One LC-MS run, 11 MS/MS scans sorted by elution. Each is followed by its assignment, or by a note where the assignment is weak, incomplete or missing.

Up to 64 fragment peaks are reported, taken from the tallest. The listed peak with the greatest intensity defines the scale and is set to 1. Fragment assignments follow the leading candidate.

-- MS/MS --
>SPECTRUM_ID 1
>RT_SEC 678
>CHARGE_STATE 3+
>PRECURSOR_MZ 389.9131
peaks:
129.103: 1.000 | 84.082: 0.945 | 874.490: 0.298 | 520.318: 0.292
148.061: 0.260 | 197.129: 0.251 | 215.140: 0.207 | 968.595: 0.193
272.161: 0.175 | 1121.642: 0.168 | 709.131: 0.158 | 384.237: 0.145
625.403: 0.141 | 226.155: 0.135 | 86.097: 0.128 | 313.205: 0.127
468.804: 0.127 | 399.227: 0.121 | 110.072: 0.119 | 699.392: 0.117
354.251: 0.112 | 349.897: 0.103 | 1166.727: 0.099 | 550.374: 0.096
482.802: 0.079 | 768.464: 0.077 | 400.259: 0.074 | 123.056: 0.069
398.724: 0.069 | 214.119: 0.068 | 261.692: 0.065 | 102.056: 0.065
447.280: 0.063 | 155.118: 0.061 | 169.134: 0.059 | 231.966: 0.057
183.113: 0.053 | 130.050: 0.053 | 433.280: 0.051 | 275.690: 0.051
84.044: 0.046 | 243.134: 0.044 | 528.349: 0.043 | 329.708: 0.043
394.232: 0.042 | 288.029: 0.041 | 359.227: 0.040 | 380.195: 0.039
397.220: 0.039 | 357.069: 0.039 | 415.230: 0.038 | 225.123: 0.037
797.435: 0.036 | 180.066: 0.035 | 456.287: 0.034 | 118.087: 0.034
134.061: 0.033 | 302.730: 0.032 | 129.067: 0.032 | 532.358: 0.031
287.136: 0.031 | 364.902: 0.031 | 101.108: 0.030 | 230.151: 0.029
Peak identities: 272.161 is y3+, 400.259 is y4+, 528.349 is y5+, 625.403 is y6+, 313.205 is y6++, 456.287 is y9++, 968.595 is y10+, 520.318 is y11++, 415.230 is b5+, 768.464 is b8+, 447.280 is y9-H2O++, 183.113 is b2-NH3+, 397.220 is b5-H2O+, 101.108 is a1+, 384.237 is p-NH3+++, 287.136 is int AGGT, 354.251 is int KPK, 550.374 is int PKKPV, 84.082 is imm. K-NH3
Suggested sequence: KAGGTKPKKPVG
Assignment confidence: 0.99
Precursor error: +3.4 ppm | From protein: Histone H1.2 (H1-2, P16403) | Residues whose order the peaks leave open: G4-T5, P10-G12

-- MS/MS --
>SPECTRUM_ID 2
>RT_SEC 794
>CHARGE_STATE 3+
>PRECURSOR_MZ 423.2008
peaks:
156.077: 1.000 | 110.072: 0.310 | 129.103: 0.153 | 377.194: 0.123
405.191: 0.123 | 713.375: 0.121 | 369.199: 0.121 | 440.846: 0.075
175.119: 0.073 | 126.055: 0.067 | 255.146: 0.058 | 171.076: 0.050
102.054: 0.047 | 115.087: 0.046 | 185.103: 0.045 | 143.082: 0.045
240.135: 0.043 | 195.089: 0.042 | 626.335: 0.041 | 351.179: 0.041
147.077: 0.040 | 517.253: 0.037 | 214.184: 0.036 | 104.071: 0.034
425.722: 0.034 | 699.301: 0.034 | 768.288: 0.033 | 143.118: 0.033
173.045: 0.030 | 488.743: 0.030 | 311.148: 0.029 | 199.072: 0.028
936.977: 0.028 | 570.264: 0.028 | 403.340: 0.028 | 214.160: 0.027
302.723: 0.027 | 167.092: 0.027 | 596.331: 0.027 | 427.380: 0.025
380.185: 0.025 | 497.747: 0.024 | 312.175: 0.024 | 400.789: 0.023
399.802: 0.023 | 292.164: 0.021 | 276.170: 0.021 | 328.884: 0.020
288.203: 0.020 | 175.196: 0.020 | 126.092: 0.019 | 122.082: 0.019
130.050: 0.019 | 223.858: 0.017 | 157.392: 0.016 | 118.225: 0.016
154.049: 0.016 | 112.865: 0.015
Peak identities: 175.119 is y1+, 312.175 is y2+, 369.199 is y3+, 185.103 is y3++, 626.335 is y6+, 713.375 is y7+, 425.722 is y8++, 497.747 is y10++, 380.185 is y12+++, 488.743 is y10-H2O++, 517.253 is y11-H2O++, 199.072 is b2-H2O+, 768.288 is b9-H2O+, 102.054 is a1+, 110.072 is imm. H
Suggested sequence: ESGSGHSSGLGHR
Assignment confidence: 0.95
Precursor error: +8.2 ppm | From protein: Hornerin (HRNR, Q86YZ3) | Residues whose order the peaks leave open: S2-G3, S4-G5, S8-L10

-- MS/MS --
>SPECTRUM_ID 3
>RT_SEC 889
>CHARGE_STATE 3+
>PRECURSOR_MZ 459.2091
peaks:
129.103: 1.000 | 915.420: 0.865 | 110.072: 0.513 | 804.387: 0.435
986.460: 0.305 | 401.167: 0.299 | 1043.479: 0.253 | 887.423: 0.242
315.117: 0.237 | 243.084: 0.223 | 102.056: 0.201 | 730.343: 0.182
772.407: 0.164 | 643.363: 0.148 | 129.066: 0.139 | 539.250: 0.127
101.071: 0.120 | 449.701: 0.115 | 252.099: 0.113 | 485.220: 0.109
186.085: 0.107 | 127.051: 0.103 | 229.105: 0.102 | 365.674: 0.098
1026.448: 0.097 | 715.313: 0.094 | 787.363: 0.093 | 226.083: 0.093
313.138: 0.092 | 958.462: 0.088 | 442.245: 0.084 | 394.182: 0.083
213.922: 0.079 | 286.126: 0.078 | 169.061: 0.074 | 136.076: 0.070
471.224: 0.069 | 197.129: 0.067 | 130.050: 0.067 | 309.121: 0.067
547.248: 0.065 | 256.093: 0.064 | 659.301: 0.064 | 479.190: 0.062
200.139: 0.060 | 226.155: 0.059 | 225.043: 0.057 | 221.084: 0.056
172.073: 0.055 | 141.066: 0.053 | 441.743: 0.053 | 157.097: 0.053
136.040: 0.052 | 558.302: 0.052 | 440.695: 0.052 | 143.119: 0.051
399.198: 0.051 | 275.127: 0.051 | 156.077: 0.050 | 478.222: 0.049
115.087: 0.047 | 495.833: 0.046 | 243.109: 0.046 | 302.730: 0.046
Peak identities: 186.085 is b2+, 243.109 is b3+, 659.301 is b7+, 730.343 is b8+, 365.674 is b8++, 787.363 is b9+, 394.182 is b9++, 915.420 is b10+, 986.460 is b11+, 1043.479 is b12+, 169.061 is b2-NH3+, 226.083 is b3-NH3+, 286.126 is b6-NH3++, 449.701 is b10-NH3++, 485.220 is b11-NH3++, 1026.448 is b12-NH3+, 887.423 is a10+, 958.462 is a11+, 101.071 is imm. Q, 102.056 is imm. E, 110.072 is imm. H
Suggested sequence: GQGAHHAAGQAGNEA
Assignment confidence: 0.95
Precursor error: +2.2 ppm | From protein: Suprabasin (SBSN, Q6UWP8) | Residues whose order the peaks leave open: G1-Q2, A4-A7, N13-A15

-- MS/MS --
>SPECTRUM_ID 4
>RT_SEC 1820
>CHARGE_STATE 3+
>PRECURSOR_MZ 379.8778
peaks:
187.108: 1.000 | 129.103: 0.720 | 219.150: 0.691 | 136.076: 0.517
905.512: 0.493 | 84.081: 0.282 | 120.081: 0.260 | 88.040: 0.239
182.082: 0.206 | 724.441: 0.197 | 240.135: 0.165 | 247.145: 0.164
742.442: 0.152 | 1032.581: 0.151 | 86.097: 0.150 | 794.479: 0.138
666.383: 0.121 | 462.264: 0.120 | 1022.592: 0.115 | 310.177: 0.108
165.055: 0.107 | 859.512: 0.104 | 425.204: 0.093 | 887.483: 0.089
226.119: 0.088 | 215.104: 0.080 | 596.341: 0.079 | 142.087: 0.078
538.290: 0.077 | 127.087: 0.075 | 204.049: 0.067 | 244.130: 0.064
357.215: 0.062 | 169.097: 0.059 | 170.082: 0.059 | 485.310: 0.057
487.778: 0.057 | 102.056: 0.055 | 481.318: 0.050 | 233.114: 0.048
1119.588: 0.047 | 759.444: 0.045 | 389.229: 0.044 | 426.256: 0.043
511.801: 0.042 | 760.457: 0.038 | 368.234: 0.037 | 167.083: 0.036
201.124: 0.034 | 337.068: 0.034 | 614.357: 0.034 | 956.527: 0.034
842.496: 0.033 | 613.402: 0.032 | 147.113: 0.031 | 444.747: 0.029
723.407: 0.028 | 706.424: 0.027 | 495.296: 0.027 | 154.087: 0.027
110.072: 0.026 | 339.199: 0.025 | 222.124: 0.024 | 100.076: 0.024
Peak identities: 182.082 is y1+, 425.204 is y4+, 538.290 is y5+, 129.103 is b2++, 244.130 is b4++, 357.215 is b6++, 426.256 is b8-H2O++, 84.081 is imm. K-NH3, 86.097 is imm. L/I, 88.040 is imm. D, 136.076 is imm. Y
Suggested sequence: KKDDILGVSY
Assignment confidence: 0.90
Precursor error: +3.4 ppm | From protein: Fermitin family homolog 1 (FERMT1, Q9BQL6) | Residues whose order the peaks leave open: G7-S9
Another precursor seems to contribute: DVEKEVKPPP, 3+, precursor 379.88. Ions: 215.104 is b2+, 310.177 is y3+, 666.383 is y6+, 794.479 is y7+, 1022.592 is y9+

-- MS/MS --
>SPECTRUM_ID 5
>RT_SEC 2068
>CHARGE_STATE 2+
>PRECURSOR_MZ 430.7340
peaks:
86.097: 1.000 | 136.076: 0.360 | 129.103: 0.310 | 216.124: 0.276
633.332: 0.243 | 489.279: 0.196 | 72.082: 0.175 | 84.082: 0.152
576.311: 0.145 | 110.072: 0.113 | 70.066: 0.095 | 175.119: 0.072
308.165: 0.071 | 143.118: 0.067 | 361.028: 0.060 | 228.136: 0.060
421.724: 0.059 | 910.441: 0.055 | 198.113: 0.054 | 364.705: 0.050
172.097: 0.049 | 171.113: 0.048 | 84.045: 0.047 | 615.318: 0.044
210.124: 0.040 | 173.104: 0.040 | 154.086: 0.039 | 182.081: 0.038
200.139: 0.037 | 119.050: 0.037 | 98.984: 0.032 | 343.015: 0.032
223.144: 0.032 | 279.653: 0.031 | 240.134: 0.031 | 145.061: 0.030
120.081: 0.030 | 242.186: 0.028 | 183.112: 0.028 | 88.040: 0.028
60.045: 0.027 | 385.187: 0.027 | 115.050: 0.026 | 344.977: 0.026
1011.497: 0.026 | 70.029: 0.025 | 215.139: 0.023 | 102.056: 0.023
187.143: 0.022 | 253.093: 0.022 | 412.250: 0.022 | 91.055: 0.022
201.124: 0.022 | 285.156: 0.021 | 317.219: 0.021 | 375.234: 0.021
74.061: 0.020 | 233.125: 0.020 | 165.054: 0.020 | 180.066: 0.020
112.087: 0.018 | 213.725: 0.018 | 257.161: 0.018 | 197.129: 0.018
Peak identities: no ion series assigned
Suggested sequence: no peptide assigned

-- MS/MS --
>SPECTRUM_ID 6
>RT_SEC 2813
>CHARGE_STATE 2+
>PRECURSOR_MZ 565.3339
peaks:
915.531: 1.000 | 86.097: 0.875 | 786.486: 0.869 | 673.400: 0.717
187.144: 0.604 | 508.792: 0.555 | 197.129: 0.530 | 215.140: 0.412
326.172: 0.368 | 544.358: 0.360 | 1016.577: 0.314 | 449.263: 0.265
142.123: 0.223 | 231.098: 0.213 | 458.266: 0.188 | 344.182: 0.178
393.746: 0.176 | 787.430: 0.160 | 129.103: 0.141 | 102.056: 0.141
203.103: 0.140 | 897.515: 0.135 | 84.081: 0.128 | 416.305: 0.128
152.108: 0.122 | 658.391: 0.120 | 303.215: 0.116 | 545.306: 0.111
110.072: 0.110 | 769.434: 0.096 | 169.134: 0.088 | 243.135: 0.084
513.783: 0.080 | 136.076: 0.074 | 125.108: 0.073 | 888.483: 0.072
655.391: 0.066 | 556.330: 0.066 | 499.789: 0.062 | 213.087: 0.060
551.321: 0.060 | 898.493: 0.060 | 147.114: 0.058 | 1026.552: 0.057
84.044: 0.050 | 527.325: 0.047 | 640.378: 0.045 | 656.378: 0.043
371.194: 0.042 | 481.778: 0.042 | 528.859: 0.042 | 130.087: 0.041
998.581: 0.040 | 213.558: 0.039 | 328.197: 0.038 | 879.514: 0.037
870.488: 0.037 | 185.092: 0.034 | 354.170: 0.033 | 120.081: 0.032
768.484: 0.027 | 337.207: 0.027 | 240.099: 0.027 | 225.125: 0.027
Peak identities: 147.114 is y1+, 303.215 is y2+, 544.358 is y4+, 673.400 is y5+, 337.207 is y5++, 786.486 is y6+, 393.746 is y6++, 915.531 is y7+, 458.266 is y7++, 1016.577 is y8+, 508.792 is y8++, 215.140 is b2+, 344.182 is b3+, 129.103 is y1-H2O+, 130.087 is y1-NH3+, 655.391 is y5-H2O+, 656.378 is y5-NH3+, 328.197 is y5-H2O++, 897.515 is y7-H2O+, 449.263 is y7-H2O++, 499.789 is y8-H2O++, 197.129 is b2-H2O+, 326.172 is b3-H2O+, 187.144 is a2+, 556.330 is p-H2O++, 203.103 is int TE-CO, 213.087 is int TE-H2O, 225.125 is int EL-H2O, 231.098 is int TE, 243.135 is int EL, 371.194 is int LEQ, 84.044 is imm. E-H2O, 84.081 is imm. K-NH3, 86.097 is imm. L/I, 102.056 is imm. E
Suggested sequence: LTELEQLRK
Assignment confidence: 0.98
Precursor error: +2.6 ppm | From protein: Nucleoprotein TPR (TPR, P12270) | Residues whose order the peaks leave open: Q6-L7

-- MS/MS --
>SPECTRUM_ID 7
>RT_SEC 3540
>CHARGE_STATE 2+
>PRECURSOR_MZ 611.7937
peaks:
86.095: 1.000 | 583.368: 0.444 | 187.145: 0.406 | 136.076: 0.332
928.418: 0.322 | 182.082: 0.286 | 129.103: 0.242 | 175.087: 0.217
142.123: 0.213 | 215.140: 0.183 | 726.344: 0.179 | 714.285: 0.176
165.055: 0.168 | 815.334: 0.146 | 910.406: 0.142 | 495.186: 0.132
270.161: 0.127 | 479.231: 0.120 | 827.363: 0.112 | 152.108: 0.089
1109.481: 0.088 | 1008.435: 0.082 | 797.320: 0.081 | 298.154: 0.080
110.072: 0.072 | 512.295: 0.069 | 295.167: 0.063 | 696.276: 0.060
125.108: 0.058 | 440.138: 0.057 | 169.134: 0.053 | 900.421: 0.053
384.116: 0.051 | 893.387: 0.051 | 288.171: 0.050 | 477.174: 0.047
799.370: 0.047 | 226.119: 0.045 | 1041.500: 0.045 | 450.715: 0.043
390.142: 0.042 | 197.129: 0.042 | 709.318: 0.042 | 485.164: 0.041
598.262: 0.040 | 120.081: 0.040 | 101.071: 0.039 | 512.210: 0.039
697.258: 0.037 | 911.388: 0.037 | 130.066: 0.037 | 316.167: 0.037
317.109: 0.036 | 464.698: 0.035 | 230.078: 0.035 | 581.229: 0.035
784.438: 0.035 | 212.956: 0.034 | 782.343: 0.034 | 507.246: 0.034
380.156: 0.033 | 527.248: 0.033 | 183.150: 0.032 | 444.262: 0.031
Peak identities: no ion series assigned
Suggested sequence: no peptide assigned

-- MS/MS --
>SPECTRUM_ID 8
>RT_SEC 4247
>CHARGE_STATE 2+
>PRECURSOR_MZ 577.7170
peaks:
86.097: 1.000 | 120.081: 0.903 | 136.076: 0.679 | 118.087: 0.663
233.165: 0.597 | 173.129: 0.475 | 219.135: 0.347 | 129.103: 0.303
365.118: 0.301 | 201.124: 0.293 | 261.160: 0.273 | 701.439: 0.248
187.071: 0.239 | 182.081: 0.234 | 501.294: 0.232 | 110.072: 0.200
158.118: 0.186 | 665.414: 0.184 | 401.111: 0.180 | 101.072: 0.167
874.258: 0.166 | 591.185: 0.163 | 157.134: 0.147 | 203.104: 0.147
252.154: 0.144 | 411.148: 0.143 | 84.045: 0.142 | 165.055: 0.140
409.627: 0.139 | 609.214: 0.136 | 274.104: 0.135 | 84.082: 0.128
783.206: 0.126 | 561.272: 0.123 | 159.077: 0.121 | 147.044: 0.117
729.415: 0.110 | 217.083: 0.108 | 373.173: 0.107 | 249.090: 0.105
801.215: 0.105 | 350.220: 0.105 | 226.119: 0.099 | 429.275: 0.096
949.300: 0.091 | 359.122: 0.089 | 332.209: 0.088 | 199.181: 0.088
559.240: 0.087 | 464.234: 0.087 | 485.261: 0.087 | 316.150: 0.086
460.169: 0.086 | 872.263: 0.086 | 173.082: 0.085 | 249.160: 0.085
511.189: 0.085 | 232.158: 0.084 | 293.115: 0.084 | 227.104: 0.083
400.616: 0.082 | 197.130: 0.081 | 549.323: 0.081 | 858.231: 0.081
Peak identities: no ion series assigned
Suggested sequence: no peptide assigned

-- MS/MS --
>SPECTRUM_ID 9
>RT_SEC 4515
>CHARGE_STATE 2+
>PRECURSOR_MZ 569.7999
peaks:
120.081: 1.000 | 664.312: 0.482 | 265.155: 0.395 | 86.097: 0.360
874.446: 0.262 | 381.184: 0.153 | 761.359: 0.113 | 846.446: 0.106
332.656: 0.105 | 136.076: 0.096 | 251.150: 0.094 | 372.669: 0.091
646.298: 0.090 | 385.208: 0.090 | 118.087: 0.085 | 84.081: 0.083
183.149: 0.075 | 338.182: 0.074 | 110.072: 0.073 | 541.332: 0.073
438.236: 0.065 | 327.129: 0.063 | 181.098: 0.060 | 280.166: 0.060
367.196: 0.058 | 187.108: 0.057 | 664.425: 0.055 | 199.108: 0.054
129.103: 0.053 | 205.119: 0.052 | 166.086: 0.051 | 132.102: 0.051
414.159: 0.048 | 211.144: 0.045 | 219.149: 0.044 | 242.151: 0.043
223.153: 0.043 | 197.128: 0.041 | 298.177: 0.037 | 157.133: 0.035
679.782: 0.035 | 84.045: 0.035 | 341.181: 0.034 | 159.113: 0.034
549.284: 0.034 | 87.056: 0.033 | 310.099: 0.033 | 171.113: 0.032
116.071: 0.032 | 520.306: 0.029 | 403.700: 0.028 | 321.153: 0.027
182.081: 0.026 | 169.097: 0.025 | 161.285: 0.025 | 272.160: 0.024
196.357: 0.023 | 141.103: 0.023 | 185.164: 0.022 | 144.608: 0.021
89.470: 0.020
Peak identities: 118.087 is y1+, 265.155 is y2+, 251.150 is b2+, 338.182 is b3+, 549.284 is b5+, 664.312 is b6+, 332.656 is b6++, 761.359 is b7+, 381.184 is b7++, 874.446 is b8+, 646.298 is b6-H2O+, 372.669 is b7-NH3++, 223.153 is a2+, 846.446 is a8+, 183.149 is int PI-CO, 211.144 is int PI, 280.166 is int LSP-H2O, 298.177 is int LSP, 327.129 is int PND, 86.097 is imm. L/I, 87.056 is imm. N, 110.072 is imm. H, 120.081 is imm. F
Suggested sequence: HLSPNDPIFV
Assignment confidence: 0.98
Precursor error: +3.0 ppm | From protein: 5,6-dihydroxyindole-2-carboxylic acid oxidase (TYRP1, P17643) | Residues whose order the peaks leave open: H1-L2, P4-N5

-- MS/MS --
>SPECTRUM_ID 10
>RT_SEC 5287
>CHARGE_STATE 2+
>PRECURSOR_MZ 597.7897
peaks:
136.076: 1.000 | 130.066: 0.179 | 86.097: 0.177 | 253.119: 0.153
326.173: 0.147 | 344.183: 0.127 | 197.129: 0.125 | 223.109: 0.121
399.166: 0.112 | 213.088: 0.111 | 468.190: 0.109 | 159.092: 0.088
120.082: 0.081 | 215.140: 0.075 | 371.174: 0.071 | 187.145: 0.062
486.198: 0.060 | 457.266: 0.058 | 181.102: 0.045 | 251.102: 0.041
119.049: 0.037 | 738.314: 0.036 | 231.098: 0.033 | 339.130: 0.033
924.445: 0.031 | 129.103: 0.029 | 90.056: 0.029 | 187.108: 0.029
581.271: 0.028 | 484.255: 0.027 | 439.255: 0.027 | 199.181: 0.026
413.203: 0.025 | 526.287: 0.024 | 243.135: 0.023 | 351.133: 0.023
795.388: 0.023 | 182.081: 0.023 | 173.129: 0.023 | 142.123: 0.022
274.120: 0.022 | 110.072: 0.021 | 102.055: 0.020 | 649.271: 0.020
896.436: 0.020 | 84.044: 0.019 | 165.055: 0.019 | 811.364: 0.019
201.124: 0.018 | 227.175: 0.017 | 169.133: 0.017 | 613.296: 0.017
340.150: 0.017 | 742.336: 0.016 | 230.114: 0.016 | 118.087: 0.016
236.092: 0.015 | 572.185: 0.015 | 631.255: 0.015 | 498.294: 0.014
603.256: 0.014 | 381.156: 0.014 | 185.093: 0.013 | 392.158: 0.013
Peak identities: 90.056 is y1+, 253.119 is y2+, 340.150 is y3+, 738.314 is y6+, 215.140 is b2+, 344.183 is b3+, 457.266 is b4+, 197.129 is b2-H2O+, 326.173 is b3-H2O+, 439.255 is b4-H2O+, 924.445 is b8-H2O+, 187.145 is a2+, 185.093 is int PD-CO, 213.088 is int PD, 223.109 is int SY-CO, 231.098 is int TE, 243.135 is int EL, 251.102 is int SY, 274.120 is int WS, 399.166 is int PDW, 486.198 is int PDWS, 84.044 is imm. E-H2O, 86.097 is imm. L/I, 102.055 is imm. E, 136.076 is imm. Y, 159.092 is imm. W
Suggested sequence: LTELPDWSYA
Assignment confidence: 0.95
Precursor error: +3.7 ppm | From protein: Large ribosomal subunit protein mL52 (MRPL52, Q86TS9) | Residues whose order the peaks leave open: L1-T2, P5-W7

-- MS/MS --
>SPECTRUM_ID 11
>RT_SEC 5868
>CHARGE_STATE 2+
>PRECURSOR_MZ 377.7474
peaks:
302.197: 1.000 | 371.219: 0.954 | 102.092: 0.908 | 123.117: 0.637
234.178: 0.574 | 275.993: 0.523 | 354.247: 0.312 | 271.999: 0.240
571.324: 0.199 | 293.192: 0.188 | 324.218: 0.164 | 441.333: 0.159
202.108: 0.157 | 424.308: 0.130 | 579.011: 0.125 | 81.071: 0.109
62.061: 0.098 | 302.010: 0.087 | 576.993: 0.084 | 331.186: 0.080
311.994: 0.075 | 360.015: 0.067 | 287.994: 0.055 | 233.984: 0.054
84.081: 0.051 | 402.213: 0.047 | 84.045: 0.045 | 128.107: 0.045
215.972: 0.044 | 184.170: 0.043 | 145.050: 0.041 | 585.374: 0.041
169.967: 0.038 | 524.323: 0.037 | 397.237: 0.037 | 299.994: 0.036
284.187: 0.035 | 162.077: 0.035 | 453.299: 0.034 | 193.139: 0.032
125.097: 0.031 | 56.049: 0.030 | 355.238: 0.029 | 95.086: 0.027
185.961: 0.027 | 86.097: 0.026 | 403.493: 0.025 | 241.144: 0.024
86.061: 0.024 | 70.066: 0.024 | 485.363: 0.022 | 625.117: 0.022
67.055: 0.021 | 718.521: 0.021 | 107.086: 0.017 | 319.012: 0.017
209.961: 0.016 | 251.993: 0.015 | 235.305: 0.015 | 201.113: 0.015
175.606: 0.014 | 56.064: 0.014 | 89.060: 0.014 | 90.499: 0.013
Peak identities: no ion series assigned
Suggested sequence: unassigned

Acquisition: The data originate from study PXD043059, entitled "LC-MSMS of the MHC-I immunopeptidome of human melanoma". Species sampled: Homo sapiens. Tissue or cell lysis in CHAPS buffer, MHC I immunoprecipitation with W6/32 antibody beads, acid elution, C18 stage-tip peptide isolation; nanoLC-MS/MS on Orbitrap (Q Exactive HF / HF-X), positive mode, data-dependent acquisition. Experimental condition: extract: MHC class I immunoprecipitated peptides. No protease step here; the peptides were measured undigested.